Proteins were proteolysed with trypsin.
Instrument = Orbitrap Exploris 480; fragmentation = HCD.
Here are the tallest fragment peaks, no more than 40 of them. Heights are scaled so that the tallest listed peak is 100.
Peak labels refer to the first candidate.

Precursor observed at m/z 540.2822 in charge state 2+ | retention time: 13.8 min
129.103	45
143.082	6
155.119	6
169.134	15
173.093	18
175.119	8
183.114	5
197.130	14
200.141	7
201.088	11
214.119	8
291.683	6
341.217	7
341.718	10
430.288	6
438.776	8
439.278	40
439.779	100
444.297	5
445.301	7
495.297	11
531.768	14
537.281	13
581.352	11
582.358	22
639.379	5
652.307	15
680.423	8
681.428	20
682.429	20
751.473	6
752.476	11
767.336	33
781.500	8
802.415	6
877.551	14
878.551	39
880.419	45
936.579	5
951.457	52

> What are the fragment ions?
mz,ion
951.457,y8
880.419,y7
767.336,y6
652.307,y5
531.768,precursor-NH3++
537.281,y4
175.119,y1
200.141,b2
183.114,b2-NH3

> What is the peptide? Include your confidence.
  KAIDDNFTR | near certain

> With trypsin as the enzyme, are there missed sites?
Yes, 1; the enzyme did not cut after K1.

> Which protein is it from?
Aminotransferase (C3Y92_19775, A0A4P6HQE7, Solidesulfovibrio carbinolicus), residues 54 to 62.

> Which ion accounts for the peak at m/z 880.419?
m/z 880.419 is assigned as y7, that is, the last 7 residues (IDDNFTR), charge 1+.

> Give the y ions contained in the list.
y1, y4, y5, y6, y7 and y8.